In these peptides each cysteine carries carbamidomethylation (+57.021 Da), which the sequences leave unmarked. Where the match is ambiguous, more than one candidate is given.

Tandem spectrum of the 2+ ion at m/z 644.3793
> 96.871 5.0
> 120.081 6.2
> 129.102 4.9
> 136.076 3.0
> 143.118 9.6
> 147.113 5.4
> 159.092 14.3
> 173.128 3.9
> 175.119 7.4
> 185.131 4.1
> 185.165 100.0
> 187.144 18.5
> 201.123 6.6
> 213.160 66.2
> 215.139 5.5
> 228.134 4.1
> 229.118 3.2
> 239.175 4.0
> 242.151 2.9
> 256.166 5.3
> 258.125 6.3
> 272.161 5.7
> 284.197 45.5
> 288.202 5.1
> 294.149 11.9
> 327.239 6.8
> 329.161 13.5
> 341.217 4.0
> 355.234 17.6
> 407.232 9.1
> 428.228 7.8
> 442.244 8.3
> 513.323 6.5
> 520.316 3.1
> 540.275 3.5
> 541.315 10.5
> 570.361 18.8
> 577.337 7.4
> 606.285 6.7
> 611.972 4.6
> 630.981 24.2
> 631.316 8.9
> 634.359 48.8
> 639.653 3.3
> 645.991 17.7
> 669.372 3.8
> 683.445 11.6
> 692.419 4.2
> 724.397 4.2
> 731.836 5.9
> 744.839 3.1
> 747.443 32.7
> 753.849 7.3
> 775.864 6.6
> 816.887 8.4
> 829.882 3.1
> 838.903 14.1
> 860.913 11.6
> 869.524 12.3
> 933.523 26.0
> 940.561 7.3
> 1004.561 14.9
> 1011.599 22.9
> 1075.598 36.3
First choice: VIAAWIGGLLM(+15.99)K (very strong, 99%)
Modifications: oxidation on M11 | Formula: C61H102N14O14S | Calculated mass: 1286.7421 Da | Intensity explained: 71% | Bonds covered: 10 of 11 | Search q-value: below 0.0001 | Measured neutral mass: 1286.744 Da | Order not shown by the fragments: V1-I2
Fragment annotation:
> 96.871 5.0 none
> 120.081 6.2 none
> 129.102 4.9 y1-H2O
> 136.076 3.0 none
> 143.118 9.6 none
> 147.113 5.4 y1
> 159.092 14.3 Imm-W
> 173.128 3.9 none
> 175.119 7.4 none
> 185.131 4.1 none
> 185.165 100.0 a2
> 187.144 18.5 none
> 201.123 6.6 none
> 213.160 66.2 b2
> 215.139 5.5 none
> 228.134 4.1 internal IGG
> 229.118 3.2 none
> 239.175 4.0 none
> 242.151 2.9 none
> 256.166 5.3 internal IAA
> 258.125 6.3 internal AW
> 272.161 5.7 none
> 284.197 45.5 b3
> 288.202 5.1 none
> 294.149 11.9 y2
> 327.239 6.8 a4
> 329.161 13.5 internal AAW
> 341.217 4.0 internal IGGL
> 355.234 17.6 b4
> 407.232 9.1 y3
> 428.228 7.8 internal AWIG
> 442.244 8.3 internal IAAW
> 513.323 6.5 none
> 520.316 3.1 y4
> 540.275 3.5 none
> 541.315 10.5 b5
> 570.361 18.8 y6-CH4SO
> 577.337 7.4 y5
> 606.285 6.7 none
> 611.972 4.6 none
> 630.981 24.2 none
> 631.316 8.9 none
> 634.359 48.8 y6
> 639.653 3.3 none
> 645.991 17.7 none
> 669.372 3.8 none
> 683.445 11.6 y7-CH4SO
> 692.419 4.2 none
> 724.397 4.2 none
> 731.836 5.9 none
> 744.839 3.1 none
> 747.443 32.7 y7
> 753.849 7.3 none
> 775.864 6.6 none
> 816.887 8.4 none
> 829.882 3.1 none
> 838.903 14.1 none
> 860.913 11.6 none
> 869.524 12.3 y8-CH4SO
> 933.523 26.0 y8
> 940.561 7.3 y9-CH4SO
> 1004.561 14.9 y9
> 1011.599 22.9 y10-CH4SO
> 1075.598 36.3 y10

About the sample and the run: The sample: organism: Synechococcus; treatment: cyanophage infection. For digestion, trypsin was used. Acquired on Q Exactive with HCD.